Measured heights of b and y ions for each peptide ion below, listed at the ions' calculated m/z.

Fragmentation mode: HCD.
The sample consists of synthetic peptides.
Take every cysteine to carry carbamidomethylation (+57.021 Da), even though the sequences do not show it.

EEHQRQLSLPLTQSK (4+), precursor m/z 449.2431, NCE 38
<peaks>
147.113 381 = y1
234.145 762 = y2
259.092 21 = b2
337.198 175 = y6^2
340.659 72 = b5^2
362.203 134 = y3
404.688 433 = b6^2
461.230 330 = b7^2
463.251 999 = y4
504.746 525 = b8^2
561.289 93 = b9^2
576.335 360 = y5
673.388 206 = y6
680.311 82 = b5
808.370 124 = b6
921.454 72 = b7
1008.486 113 = b8
1121.570 21 = b9
</peaks>

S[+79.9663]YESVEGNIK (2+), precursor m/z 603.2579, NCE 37
<peaks>
147.113 879 = y1
260.197 190 = y2
331.069 80 = b2
374.240 80 = y3
431.261 619 = y4
460.112 60 = b3
560.304 949 = y5
659.372 280 = y6
746.404 999 = y7
875.447 400 = y8
1038.510 80 = y9
</peaks>

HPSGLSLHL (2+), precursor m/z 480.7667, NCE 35
<peaks>
132.102 320 = y1
235.119 859 = b2
269.161 999 = y2
382.245 220 = y3
412.237 100 = y8^2
415.219 80 = b8^2
469.277 120 = y4
579.289 80 = b6
639.382 110 = y6
692.373 360 = b7
726.414 300 = y7
823.467 350 = y8
</peaks>

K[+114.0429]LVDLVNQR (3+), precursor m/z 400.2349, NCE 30
<peaks>
175.119 140 = y1
209.114 10 = y3^2
258.648 20 = y4^2
303.178 100 = y2
356.229 160 = b2
417.220 999 = y3
455.298 90 = b3
516.289 360 = y4
570.325 220 = b4
629.373 110 = y5
683.409 300 = b5
744.400 210 = y6
843.468 20 = y7
</peaks>

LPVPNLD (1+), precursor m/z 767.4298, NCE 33
<peaks>
211.144 170 = b2
247.129 20 = y2
310.213 70 = b3
361.172 60 = y3
407.265 20 = b4
458.225 999 = y4
521.308 50 = b5
557.293 60 = y5
634.392 50 = b6
654.346 50 = y6
</peaks>

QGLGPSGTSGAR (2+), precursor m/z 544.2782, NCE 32
<peaks>
175.119 60 = y1
186.087 240 = b2
299.171 310 = b3
303.178 60 = y3
356.193 60 = b4
366.685 519 = y8^2
390.210 120 = y4
395.196 240 = y9^2
451.738 40 = y10^2
491.257 110 = y5
548.279 410 = y6
635.311 300 = y7
732.363 709 = y8
789.385 999 = y9
902.469 220 = y10
959.490 110 = y11
</peaks>

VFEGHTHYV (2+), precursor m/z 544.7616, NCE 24
<peaks>
247.144 440 = b2
281.150 310 = y2
357.172 30 = y6^2
376.187 100 = b3
404.690 170 = b7^2
418.208 70 = y3
421.693 300 = y7^2
433.208 40 = b4
486.222 619 = b8^2
495.227 999 = y8^2
519.256 120 = y4
570.267 90 = b5
656.315 100 = y5
671.315 50 = b6
713.337 370 = y6
808.374 450 = b7
842.379 859 = y7
971.437 30 = b8
989.448 230 = y8
</peaks>

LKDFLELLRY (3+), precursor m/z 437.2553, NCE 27
<peaks>
182.081 40 = y1
226.137 20 = y3^2
242.186 60 = b2
282.679 110 = y4^2
309.186 20 = b5^2
338.182 240 = y2
357.213 50 = b3
373.708 40 = b6^2
451.266 809 = y3
504.282 210 = b4
564.350 999 = y4
598.837 140 = y9^2
617.366 150 = b5
693.393 649 = y5
746.408 210 = b6
806.477 30 = y6
859.492 30 = b7
953.545 20 = y7
1068.572 20 = y8
</peaks>

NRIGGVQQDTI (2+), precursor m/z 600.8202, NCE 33
<peaks>
132.102 170 = y1
233.150 350 = y2
271.151 260 = b2
299.177 40 = b6^2
348.177 20 = y3
363.206 100 = b7^2
384.235 150 = b3
427.236 50 = b8^2
441.257 110 = b4
476.235 70 = y4
484.749 60 = b9^2
498.278 240 = b5
535.273 80 = b10^2
597.347 999 = b6
604.294 10 = y5
725.405 989 = b7
853.464 360 = b8
968.491 629 = b9
1069.538 100 = b10
</peaks>

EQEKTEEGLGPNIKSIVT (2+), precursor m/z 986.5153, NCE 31
<peaks>
219.134 140 = y2
258.108 440 = b2
387.151 240 = b3
515.246 180 = b4
547.345 649 = y5
616.294 340 = b5
713.346 280 = b13^2
745.336 280 = b6
777.394 150 = b14^2
793.443 180 = y15^2
820.910 999 = b15^2
857.965 100 = y16^2
871.525 280 = y8
874.379 390 = b7
877.452 669 = b16^2
926.986 729 = b17^2
928.546 500 = y9
931.400 110 = b8
1041.630 120 = y10
1044.484 450 = b9
1098.652 310 = y11
1101.506 340 = b10
1227.694 180 = y12
1312.602 210 = b12
1356.737 160 = y13
1425.686 350 = b13
1457.785 440 = y14
1585.880 110 = y15
</peaks>

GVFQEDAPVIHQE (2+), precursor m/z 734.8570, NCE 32
<peaks>
157.097 120 = b2
304.166 130 = b3
361.695 70 = y6^2
397.214 30 = y7^2
413.178 999 = y3
526.262 250 = y4
561.267 30 = b5
625.330 70 = y5
676.294 20 = b6
722.383 719 = y6
747.331 20 = b7
793.420 300 = y7
908.447 300 = y8
1037.490 390 = y9
1165.548 60 = y10
1312.617 30 = y11
</peaks>

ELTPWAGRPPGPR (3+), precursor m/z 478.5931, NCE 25
<peaks>
175.119 20 = y1
243.134 60 = b2
262.153 20 = y5^2
344.182 30 = b3
368.714 130 = y7^2
404.233 280 = y8^2
426.246 20 = y4
497.272 220 = y9^2
523.299 40 = y5
545.799 999 = y10^2
596.323 380 = y11^2
652.865 30 = y12^2
</peaks>

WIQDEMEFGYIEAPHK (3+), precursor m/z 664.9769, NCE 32
<peaks>
147.113 150 = y1
284.172 250 = y2
300.171 200 = b2
347.698 100 = y6^2
381.224 999 = y3
428.229 80 = b3
429.229 90 = y7^2
452.262 450 = y4
457.740 90 = y8^2
531.274 70 = y9^2
543.256 70 = b4
581.304 749 = y5
595.796 20 = y10^2
661.316 30 = y11^2
672.299 130 = b5
694.388 709 = y6
725.837 20 = y12^2
783.351 20 = y13^2
803.339 90 = b6
847.380 50 = y14^2
857.452 270 = y7
914.473 679 = y8
932.382 140 = b7
1061.542 340 = y9
1079.450 10 = b8
1136.472 60 = b9
1190.584 140 = y10
1321.625 30 = y11
1450.667 20 = y12
1565.694 30 = y13
</peaks>

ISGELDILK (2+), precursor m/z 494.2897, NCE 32
<peaks>
147.113 60 = y1
201.123 160 = b2
260.197 90 = y2
373.281 110 = y3
387.187 40 = b4
488.308 80 = y4
500.271 50 = b5
601.392 110 = y5
615.298 150 = b6
728.383 50 = b7
730.435 40 = y6
787.456 500 = y7
874.488 999 = y8
</peaks>